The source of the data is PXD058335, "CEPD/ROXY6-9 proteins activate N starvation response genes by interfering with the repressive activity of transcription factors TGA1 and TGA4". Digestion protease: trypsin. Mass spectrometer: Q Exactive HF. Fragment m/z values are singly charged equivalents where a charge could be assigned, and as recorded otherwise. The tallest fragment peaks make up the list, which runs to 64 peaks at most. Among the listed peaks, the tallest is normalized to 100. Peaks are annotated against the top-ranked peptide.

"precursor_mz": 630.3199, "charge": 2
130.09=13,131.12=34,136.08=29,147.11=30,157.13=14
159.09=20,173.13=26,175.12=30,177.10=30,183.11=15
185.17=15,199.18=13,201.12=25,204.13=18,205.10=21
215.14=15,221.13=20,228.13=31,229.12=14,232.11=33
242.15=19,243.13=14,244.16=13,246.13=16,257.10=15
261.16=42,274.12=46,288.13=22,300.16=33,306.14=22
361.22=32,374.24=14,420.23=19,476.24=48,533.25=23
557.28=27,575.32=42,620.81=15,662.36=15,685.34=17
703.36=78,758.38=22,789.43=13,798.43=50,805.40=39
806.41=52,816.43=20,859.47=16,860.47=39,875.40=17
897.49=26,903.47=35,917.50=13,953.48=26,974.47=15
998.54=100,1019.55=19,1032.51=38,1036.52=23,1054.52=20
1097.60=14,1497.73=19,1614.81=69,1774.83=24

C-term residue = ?
Residue: arginine (R).

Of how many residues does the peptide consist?
Its length is 11 residues.

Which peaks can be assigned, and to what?
mz,ion
159.09,imm(W)
175.12,y1+
228.13,b2+
533.25,y4+
685.34,y6-H2O+
703.36,y6+
798.43,y7-H2O+
816.43,y7+
903.47,y8+
1032.51,y9+

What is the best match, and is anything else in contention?
LNESLAVWGDR (confident)

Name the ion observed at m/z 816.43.
m/z 816.43: y7+, the last 7 residues (LAVWGDR), charge 1+.

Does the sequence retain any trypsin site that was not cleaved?
None present.